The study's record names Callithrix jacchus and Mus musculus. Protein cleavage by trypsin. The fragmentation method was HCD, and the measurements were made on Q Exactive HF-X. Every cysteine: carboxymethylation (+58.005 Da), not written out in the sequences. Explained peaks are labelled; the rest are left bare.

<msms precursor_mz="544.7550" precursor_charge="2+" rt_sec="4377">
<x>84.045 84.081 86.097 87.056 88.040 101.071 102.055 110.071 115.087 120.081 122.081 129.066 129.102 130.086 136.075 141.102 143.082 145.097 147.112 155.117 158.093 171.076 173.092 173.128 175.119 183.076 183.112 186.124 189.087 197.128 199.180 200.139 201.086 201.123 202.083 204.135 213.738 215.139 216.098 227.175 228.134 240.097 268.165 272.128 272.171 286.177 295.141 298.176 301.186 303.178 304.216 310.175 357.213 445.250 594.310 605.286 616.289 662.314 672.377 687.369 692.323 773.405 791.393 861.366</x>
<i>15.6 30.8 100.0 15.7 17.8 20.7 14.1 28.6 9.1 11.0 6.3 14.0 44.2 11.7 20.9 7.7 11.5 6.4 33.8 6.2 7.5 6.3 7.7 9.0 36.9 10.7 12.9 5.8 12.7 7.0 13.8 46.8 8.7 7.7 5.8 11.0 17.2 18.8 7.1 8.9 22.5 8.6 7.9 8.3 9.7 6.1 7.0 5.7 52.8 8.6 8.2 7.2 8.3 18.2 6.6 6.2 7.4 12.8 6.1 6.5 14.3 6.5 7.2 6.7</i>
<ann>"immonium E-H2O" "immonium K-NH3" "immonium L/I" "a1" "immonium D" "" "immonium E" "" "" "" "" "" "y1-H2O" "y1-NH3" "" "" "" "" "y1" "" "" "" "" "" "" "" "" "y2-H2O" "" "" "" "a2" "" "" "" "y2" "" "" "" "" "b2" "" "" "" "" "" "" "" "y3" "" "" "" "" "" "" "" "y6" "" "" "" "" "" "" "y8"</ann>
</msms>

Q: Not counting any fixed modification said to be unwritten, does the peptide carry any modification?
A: Negative.

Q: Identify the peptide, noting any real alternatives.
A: NLNMEADPGK, probability 99%

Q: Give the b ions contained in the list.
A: b2.

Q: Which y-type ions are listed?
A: y1, y2, y3, y6 and y8.

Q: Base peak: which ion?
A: The peak at m/z 86.097 belongs to immonium L/I, i.e. the immonium ion of leucine or isoleucine.